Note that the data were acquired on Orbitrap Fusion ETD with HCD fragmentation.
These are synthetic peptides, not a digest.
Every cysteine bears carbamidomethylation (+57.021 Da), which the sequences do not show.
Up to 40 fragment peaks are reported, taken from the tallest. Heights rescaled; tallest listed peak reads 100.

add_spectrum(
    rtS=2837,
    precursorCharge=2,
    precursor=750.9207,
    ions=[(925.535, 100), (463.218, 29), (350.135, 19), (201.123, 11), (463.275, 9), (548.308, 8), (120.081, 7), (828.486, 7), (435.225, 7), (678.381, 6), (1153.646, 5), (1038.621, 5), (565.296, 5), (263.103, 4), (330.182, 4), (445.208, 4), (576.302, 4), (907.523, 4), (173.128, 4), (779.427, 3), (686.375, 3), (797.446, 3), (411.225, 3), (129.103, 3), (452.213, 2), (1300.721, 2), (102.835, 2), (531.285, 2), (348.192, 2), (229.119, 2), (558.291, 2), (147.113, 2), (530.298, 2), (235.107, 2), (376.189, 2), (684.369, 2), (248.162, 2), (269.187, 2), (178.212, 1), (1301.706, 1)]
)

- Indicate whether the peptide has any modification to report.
  No modification to report.

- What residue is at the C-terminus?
  Lysine, K.

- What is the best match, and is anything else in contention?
  ISFDIPPQEILTK
How sure: 99%

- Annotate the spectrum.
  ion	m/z
y(8)	925.535
b(4)	463.218
int(SFD)	350.135
b(2)	201.123
y(8)++	463.275
a(5)	548.308
immonium F	120.081
y(7)	828.486
a(4)	435.225
int(PPQEIL)	678.381
y(10)	1153.646
y(9)	1038.621
int(PPQEI)	565.296
int(FD)	263.103
b(3)-H2O	330.182
b(4)-H2O	445.208
b(5)	576.302
y(8)-H2O	907.523
a(2)	173.128
y(1)-H2O	129.103
int(PPQE)	452.213
y(11)	1300.721
b(3)	348.192
int(DI)	229.119
b(5)-H2O	558.291
y(1)	147.113
int(SF)	235.107
int(FDI)	376.189
y(2)	248.162
y(11) isotope	1301.706

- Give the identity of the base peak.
  The m/z 925.535 peak is y(8), meaning the last 8 residues (PPQEILTK), charge 1+.